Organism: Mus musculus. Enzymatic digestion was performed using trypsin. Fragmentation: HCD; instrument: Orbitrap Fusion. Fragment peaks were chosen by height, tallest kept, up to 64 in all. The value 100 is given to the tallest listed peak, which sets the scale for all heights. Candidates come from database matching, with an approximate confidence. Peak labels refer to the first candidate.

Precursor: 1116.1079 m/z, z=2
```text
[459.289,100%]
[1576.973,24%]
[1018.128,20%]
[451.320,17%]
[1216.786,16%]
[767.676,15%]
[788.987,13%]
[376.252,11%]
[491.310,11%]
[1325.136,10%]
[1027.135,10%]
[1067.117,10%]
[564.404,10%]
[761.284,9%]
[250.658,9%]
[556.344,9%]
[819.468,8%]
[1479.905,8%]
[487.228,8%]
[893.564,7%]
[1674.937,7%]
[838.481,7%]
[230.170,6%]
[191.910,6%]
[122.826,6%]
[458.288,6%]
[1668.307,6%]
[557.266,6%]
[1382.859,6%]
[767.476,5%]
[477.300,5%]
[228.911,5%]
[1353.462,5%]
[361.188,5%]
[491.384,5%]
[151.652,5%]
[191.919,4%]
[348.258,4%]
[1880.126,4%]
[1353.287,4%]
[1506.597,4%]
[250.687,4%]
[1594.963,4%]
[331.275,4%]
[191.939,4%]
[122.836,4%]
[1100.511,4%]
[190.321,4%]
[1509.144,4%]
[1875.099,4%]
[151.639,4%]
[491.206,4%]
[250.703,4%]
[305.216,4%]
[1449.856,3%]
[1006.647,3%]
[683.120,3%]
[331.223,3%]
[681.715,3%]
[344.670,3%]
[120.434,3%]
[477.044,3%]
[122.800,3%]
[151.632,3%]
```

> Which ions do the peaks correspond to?
459.289 = b2-98 | 1576.973 = y12-98 | 451.320 = y1 | 1216.786 = y8 | 788.987 = y12-98^2 | 376.252 = b1 | 1067.117 = precursor-98^2 | 564.404 = y2 | 556.344 = b3-98 | 1479.905 = y11-98 | 893.564 = y5 | 1674.937 = y12 | 557.266 = b2 | 1382.859 = y10-98 | 348.258 = a1 | 305.216 = tag ion | 1006.647 = y6

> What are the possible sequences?
[TMTpro]-AT[Phospho]PPPS[Phospho]PLLSELLK[TMTpro] (prob. 0.99)

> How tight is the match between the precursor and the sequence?
Calculated m/z: 1116.1029; error: +4.5 ppm.

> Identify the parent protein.
Bromodomain-containing protein 8 (Brd8, Q8R3B7), residues 263 to 276.